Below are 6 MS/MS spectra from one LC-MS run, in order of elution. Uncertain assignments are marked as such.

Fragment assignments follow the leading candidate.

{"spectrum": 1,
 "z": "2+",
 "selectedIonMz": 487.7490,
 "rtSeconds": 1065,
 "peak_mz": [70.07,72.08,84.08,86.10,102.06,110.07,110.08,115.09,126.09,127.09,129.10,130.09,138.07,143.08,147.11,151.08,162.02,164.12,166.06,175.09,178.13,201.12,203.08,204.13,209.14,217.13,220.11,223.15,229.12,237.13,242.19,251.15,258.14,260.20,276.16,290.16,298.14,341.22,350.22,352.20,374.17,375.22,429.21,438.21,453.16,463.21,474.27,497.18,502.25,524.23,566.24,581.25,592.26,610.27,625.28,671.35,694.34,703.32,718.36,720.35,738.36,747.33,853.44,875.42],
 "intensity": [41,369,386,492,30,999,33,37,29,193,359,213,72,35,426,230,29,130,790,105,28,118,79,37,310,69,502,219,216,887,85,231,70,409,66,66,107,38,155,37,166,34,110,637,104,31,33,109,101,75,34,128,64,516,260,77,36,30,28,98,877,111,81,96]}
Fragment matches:
- y1+ +K, 147.11
- y2+ +E, 276.16
- y4+ +PE[Cation:Na], 524.23
- y5+ +T, 625.28
- y6+ +L, 738.36
- y7+ +H, 875.42
- y7++, 438.21
- b2+ +VH, 237.13
- b3+ +L, 350.22
- y1-H2O+, 129.10
- y1-NH3+, 130.09
- y2-H2O+, 258.14
- y6-H2O+, 720.35
- y7-H2O++, 429.21
- b4-H2O++, 217.13
- a2+, 209.14
- int. HL-CO, 223.15
- int. HL, 251.15
- int. HLT, 352.20
- int. LTPE[Cation:Na], 463.21
- imm P, 70.07
- imm V, 72.08
- imm K-NH3, 84.08
- imm L/I, 86.10
- imm E, 102.06
- imm H, 110.07
Rank 1: VHLTPEEK plus a sodium ion in place of a proton (+21.982 Da), site not determined (strong, 90%)

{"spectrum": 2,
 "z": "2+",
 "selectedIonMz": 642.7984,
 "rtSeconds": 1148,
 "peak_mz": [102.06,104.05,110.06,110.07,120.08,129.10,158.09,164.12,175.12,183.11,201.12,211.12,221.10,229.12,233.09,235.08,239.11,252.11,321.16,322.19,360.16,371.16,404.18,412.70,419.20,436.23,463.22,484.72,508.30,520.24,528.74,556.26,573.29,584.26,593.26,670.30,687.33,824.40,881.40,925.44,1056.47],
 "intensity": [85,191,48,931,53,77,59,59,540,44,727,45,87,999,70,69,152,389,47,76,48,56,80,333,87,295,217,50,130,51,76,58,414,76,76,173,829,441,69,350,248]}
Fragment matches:
- y1+ +R, 175.12
- y2+ +F, 322.19
- y3+ +N, 436.23
- y4+ +H, 573.29
- y5+ +N, 687.33
- y6+ +H, 824.40
- y6++, 412.70
- y7+ +T, 925.44
- y7++, 463.22
- y8+ +M, 1056.47
- y8++, 528.74
- y9++ +E, 593.26
- b2+ +VE, 229.12
- b3+ +M, 360.16
- y1-NH3+, 158.09
- y3-NH3+, 419.20
- y5-NH3+, 670.30
- y6-NH3++, 404.18
- y9-H2O++, 584.26
- a2+, 201.12
- int. TH-CO, 211.12
- int. TH-H2O, 221.10
- int. MT, 233.09
- int. TH, 239.11
- int. HN, 252.11
- imm E, 102.06
- imm M, 104.05
- imm H, 110.07
- imm F, 120.08
Rank 1: VEMTHNHNFR (very strong, 99%)
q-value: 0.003 | From protein: Heparin cofactor 2 (SERPIND1, P05546) | Order taken from the database: none

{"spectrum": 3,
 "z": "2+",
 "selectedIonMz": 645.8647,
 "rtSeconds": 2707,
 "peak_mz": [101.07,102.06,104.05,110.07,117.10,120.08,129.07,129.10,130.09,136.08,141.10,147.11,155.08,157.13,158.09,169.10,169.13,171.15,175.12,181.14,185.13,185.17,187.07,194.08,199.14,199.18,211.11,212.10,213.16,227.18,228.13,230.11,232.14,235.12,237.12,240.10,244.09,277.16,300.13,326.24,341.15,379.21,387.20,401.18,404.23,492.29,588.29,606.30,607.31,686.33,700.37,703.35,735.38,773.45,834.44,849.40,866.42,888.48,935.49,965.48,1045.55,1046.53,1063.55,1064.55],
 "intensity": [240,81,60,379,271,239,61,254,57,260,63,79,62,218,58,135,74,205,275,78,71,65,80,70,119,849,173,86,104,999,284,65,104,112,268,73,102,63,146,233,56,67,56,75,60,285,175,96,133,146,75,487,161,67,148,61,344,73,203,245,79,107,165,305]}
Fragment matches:
- y1+ +R, 175.12
- y3+ +TQ, 404.23
- y4+ +W[Oxidation], 606.30
- y5+ +P, 703.35
- y6+ +Y, 866.42
- y7+ +V, 965.48
- y8+ +V, 1064.55
- b2+ +LL, 227.18
- b3+ +V, 326.24
- y1-NH3+, 158.09
- y3-NH3+, 387.20
- y4-H2O+, 588.29
- y5-NH3+, 686.33
- y8-H2O+, 1046.53
- a2+, 199.18
- int. VV-CO, 171.15
- int. LV-CO, 185.17
- int. VV, 199.14
- int. TQ-H2O, 212.10
- int. LV, 213.16
- int. TQ, 230.11
- int. PW[Oxidation], 300.13
- int. PW[Oxidation]T, 401.18
- imm Q, 101.07
- imm Y, 136.08
Rank 1: LLVVYPW[Oxidation]TQR (moderate, 65%); or LLVVYP[Oxidation]WTQR (very weak, 10%)
Same sequence; the site is what is uncertain.

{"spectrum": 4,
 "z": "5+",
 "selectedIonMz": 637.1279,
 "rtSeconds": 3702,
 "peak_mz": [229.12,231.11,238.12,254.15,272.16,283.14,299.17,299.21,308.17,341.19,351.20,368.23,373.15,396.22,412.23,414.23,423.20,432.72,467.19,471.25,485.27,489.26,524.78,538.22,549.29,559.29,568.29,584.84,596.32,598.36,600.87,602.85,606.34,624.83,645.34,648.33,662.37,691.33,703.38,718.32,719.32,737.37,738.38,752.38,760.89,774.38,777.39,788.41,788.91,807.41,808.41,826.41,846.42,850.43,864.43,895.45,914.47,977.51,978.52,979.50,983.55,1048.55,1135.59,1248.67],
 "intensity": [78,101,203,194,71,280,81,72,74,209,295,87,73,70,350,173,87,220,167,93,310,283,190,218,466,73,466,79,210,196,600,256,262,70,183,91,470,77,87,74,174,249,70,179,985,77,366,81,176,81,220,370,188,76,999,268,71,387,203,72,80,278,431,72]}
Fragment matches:
- y2+ +H[Carbamidomethyl]K, 341.19
- y3+ +A, 412.23
- y4+ +H, 549.29
- y5+ +L, 662.37
- y6+ +D, 777.39
- y7+ +S, 864.43
- y7++, 432.72
- y8+ +L, 977.51
- y8++, 489.26
- y9+ +A, 1048.55
- y9++, 524.78
- y10+ +S, 1135.59
- y10++, 568.29
- y11+ +L, 1248.67
- y11++, 624.83
- b3+ +KVA, 299.21
- b4+ +D, 414.23
- b5+ +A, 485.27
- b6+ +L, 598.36
- b10+, 983.55
- b12++ +AH, 596.32
- b14++ +VD, 703.38
- b15++ +D, 760.89
- b16++ +M, 826.41
- y5-NH3+, 645.34
- y7-H2O+, 846.42
- y10-H2O++, 559.29
- b4-H2O+, 396.22
- b15-NH3++, 752.38
- int. DL, 229.12
- int. ALS-H2O, 254.15
- int. ALS, 272.16
- int. PNA, 283.14
- int. NAL, 299.17
- int. VAH, 308.17
- int. AHVD, 423.20
- int. HVDD, 467.19
Rank 1: KVADALTNAVAHVDDMPNALSALSDLHAH[Carbamidomethyl]K (weak, 55%); or KVADALTNAVAHVDDMPNALSALSDLHAHK[Carbamidomethyl] (very weak, 20%)
Same sequence; the site is what is uncertain.

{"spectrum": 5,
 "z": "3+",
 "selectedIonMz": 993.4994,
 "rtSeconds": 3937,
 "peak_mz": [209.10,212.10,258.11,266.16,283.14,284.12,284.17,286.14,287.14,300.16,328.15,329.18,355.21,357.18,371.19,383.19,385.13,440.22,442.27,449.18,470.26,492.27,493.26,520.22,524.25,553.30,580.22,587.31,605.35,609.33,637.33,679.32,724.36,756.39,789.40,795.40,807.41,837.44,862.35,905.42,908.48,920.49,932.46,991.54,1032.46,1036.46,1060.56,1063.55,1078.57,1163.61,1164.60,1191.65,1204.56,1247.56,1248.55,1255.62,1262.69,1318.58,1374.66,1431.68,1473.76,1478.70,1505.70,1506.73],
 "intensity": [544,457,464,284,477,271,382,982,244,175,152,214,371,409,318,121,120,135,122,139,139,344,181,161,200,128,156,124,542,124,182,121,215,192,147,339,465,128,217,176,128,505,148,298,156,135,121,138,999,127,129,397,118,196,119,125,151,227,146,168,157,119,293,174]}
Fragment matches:
- y2+ +HK, 284.17
- y3+ +A, 355.21
- y4+ +H, 492.27
- y5+ +L, 605.35
- y7+ +SD, 807.41
- y8+ +L, 920.49
- y9+ +A, 991.54
- y10+ +S, 1078.57
- y11+ +L, 1191.65
- y12+ +A, 1262.69
- y14+ +PN, 1473.76
- b3+ +VAD, 286.14
- b4+ +A, 357.18
- b5+ +L, 470.26
- b8+ +TNA, 756.39
- b11+ +VAH, 1063.55
- b14+ +VD[Dehydrated]D, 1374.66
- b15+ +M, 1505.70
- y2-H2O+, 266.16
- y7-H2O+, 789.40
- y10-H2O+, 1060.56
- y28-NH3++, 1431.68
- b6-H2O+, 553.30
- b9-H2O+, 837.44
- b10-H2O+, 908.48
- b14-NH3++, 679.32
- a4+, 329.18
- a5+, 442.27
- int. AH, 209.10
- int. PN, 212.10
- int. ADA, 258.11
- int. PNA, 283.14
- int. TNA, 287.14
- int. DAL, 300.16
- int. ADAL, 371.19
- int. HVD[Dehydrated]D, 449.18
Rank 1: VADALTNAVAHVD[Dehydrated]DMPNALSALSDLHAHK (weak, 45%); or VADALTNAVAHVDD[Dehydrated]MPNALSALSDLHAHK (weak, 45%)
Same sequence; the site is what is uncertain.
From protein: Hemoglobin subunit alpha (HBA1, P69905)

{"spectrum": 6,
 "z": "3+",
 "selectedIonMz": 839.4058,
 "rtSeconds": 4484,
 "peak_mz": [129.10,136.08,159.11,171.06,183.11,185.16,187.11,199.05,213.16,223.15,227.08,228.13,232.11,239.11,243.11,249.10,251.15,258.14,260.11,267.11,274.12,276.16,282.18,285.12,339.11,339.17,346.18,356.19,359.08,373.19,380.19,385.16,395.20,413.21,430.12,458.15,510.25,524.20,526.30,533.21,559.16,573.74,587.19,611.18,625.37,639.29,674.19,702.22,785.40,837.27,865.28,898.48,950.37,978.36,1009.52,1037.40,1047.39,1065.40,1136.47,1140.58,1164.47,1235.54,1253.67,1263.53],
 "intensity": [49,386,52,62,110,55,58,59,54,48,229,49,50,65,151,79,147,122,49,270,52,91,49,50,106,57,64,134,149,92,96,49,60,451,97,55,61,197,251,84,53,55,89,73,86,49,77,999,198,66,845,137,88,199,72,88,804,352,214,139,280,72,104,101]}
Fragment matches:
- y2+ +EK, 276.16
- y3+ +H, 413.21
- y4+ +L, 526.30
- y5+ +V, 625.37
- y6+ +C[Carbamidomethyl], 785.40
- y7+ +L, 898.48
- y9+ +NQ, 1140.58
- y10+ +L, 1253.67
- b6+, 702.22
- b7+ +Y, 865.28
- b8+ +L, 978.36
- b9+ +S, 1065.40
- b10+ +V, 1164.47
- b11+ +V, 1263.53
- y1-H2O+, 129.10
- y2-H2O+, 258.14
- y3-H2O+, 395.20
- y8-NH3+, 1009.52
- b2-H2O+, 227.08
- b4-H2O+, 458.15
- b5-H2O+, 587.19
- b9-H2O+, 1047.39
- a9+, 1037.40
- a10+, 1136.47
- a11+, 1235.54
- int. SV-CO, 159.11
- int. VL-CO, 185.16
- int. SV, 187.11
- int. VL, 213.16
- int. LH-CO, 223.15
- int. LN, 228.13
- int. C[Carbamidomethyl]V-CO, 232.11
- int. HE-CO, 239.11
- int. NQ, 243.11
- int. HE-H2O, 249.10
- int. LH, 251.15
- int. C[Carbamidomethyl]V, 260.11
- int. HE, 267.11
- int. LC[Carbamidomethyl], 274.12
- int. LNQ, 356.19
- int. LC[Carbamidomethyl]V, 373.19
- int. LHE, 380.19
- int. C[Carbamidomethyl]VLH, 510.25
- imm Y, 136.08
Rank 1: M[Oxidation]PC[Carbamidomethyl]AED[Dehydrated]YLSVVLNQLC[Carbamidomethyl]VLHEK (very weak, 30%); or M[Oxidation]PC[Carbamidomethyl]AE[Dehydrated]DYLSVVLNQLC[Carbamidomethyl]VLHEK (very weak, 20%)
Same sequence; the site is what is uncertain.

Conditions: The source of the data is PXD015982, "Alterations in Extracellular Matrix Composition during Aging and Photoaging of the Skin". The sample was obtained from Homo sapiens. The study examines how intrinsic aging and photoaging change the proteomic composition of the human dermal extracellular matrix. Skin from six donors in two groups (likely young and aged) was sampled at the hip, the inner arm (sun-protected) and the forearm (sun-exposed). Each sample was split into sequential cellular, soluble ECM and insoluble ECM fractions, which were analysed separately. Conditions of this sample: material: skin, inner arm (sun-protected); extract: cellular fraction (NaCl/CHAPS). Digest: trypsin. The instrument in this experiment was LTQ Orbitrap Velos.